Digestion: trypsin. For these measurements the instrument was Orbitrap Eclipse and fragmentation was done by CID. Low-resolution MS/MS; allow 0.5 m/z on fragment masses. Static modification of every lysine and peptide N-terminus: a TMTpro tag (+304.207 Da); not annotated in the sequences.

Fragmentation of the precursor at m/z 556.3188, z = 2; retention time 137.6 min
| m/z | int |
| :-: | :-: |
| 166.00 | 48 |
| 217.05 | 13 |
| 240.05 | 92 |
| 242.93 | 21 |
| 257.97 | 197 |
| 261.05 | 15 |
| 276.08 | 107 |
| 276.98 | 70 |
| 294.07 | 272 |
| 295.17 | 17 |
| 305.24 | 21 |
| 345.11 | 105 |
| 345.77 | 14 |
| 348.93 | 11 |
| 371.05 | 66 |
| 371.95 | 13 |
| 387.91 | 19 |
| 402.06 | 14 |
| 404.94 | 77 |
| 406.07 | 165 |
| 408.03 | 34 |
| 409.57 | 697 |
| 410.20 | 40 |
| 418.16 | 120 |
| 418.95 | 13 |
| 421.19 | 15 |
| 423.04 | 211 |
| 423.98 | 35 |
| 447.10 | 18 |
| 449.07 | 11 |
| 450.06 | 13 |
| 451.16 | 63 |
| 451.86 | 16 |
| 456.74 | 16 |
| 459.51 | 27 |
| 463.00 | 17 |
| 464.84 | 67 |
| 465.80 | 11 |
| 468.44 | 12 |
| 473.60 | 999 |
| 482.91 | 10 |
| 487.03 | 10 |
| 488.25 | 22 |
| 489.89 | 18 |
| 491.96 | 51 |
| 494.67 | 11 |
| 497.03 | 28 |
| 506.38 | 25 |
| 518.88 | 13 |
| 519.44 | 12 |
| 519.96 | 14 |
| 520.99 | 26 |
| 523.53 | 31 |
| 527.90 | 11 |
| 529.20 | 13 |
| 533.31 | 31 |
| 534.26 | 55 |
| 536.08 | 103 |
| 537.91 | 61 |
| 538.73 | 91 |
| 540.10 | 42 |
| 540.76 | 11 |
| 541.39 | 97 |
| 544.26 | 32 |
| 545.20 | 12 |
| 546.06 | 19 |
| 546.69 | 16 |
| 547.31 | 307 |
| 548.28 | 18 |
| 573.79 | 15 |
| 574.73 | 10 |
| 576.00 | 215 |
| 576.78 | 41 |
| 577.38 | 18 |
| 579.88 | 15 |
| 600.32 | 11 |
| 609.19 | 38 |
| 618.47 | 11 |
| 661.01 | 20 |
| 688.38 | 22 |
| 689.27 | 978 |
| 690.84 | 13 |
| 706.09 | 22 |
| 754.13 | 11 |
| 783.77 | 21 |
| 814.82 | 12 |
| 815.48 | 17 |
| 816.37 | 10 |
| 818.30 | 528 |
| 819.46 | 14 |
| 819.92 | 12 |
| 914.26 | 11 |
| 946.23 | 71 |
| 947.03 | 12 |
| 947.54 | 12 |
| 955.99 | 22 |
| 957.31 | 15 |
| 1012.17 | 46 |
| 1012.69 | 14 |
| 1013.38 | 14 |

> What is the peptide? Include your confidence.
TGLIEQF, confident

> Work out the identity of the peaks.
b(4) 689.27
b(5) 818.30
precursor-H2O++ 547.31
y(2) 294.07
y(3) 423.04
b(1) 406.07
y(2)-H2O 276.08
y(4) 536.08
y(3)-H2O 404.94
y(1) 166.00
y(3) M+1 423.98
b(5) M+1 819.46